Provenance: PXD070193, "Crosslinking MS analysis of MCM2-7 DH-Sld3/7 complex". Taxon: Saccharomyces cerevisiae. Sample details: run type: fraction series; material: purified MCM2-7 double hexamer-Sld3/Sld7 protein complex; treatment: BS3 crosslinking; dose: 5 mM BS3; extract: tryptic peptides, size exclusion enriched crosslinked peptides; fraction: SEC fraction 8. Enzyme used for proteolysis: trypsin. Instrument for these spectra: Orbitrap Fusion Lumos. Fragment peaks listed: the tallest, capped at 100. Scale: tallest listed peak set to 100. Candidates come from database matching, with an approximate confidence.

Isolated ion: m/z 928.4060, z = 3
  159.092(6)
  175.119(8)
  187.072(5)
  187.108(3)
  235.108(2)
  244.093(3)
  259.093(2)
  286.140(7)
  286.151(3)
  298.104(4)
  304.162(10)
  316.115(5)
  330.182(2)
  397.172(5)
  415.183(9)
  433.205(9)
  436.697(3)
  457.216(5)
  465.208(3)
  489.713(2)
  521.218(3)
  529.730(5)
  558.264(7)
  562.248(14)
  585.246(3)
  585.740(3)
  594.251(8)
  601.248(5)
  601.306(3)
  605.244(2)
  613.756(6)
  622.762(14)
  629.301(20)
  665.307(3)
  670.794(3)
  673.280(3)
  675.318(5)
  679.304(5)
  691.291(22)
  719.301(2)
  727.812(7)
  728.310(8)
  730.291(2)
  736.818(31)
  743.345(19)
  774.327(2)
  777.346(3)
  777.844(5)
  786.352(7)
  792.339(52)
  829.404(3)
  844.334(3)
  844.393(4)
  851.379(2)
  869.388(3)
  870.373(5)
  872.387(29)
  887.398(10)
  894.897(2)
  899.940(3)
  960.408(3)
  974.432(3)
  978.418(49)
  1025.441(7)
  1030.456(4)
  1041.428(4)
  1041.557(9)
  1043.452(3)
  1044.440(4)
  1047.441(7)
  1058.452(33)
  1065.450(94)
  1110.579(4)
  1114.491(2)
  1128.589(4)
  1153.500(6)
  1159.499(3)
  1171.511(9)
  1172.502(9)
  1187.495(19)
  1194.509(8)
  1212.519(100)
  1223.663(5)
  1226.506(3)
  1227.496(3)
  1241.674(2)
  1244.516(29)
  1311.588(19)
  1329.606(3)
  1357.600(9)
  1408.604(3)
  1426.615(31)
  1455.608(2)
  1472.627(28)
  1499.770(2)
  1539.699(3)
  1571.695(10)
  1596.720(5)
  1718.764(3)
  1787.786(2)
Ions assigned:
159.092 → imm(W)
175.119 → y1
187.072 → int(EG)
235.108 → int(FS)
244.093 → int(NE)
259.093 → int(EE)
286.140 → int(GLD)
286.151 → b2
298.104 → int(EGE-18)
304.162 → y2
316.115 → int(EGE)
415.183 → int(EGLD)
433.205 → y3
436.697 → b8^2
457.216 → b4
465.208 → b9^2
489.713 → y7^2
521.218 → b10-17^2
529.730 → b10^2
558.264 → b5
562.248 → y4
585.246 → b11-18^2
585.740 → b11-17^2
594.251 → b11^2
601.306 → a6
613.756 → b12-18^2
622.762 → b12^2
629.301 → b6
670.794 → b13-17^2
673.280 → y5-18
679.304 → b13^2
691.291 → y5
727.812 → b14-18^2
728.310 → b14-17^2
736.818 → b14^2
743.345 → b7
774.327 → y6-18
777.346 → b15-18^2
777.844 → b15-17^2
786.352 → b15^2
792.339 → y6
844.393 → a8
851.379 → b16-17^2
872.387 → b8
894.897 → b17-17^2
960.408 → y7-18
978.418 → y7
1030.456 → a10
1041.428 → b10-17
1047.441 → y8-18
1058.452 → b10
1065.450 → y8
1159.499 → a11
1187.495 → b11
1194.509 → y9-18
1212.519 → y9
1226.506 → b12-18
1227.496 → b12-17
1244.516 → b12
1311.588 → y10
1329.606 → a13
1357.600 → b13
1408.604 → y11-18
1426.615 → y11
1455.608 → b14-17
1472.627 → b14
1539.699 → y12
1571.695 → b15
1596.720 → y13
1718.764 → b16
1787.786 → b17-18
Proposed peptide: REGNTANEGEEGLDVFSWTEEEER (99%)
Formula: C115H171N33O48 | Calculated monoisotopic mass: 2782.1954 Da | Precursor error: +0.3 ppm | Share of listed intensity explained: 87% | Protein's organism: Saccharomyces cerevisiae | Measured neutral mass: 2782.196 Da | Residues whose order the peaks leave open: R1-E2, G3-N4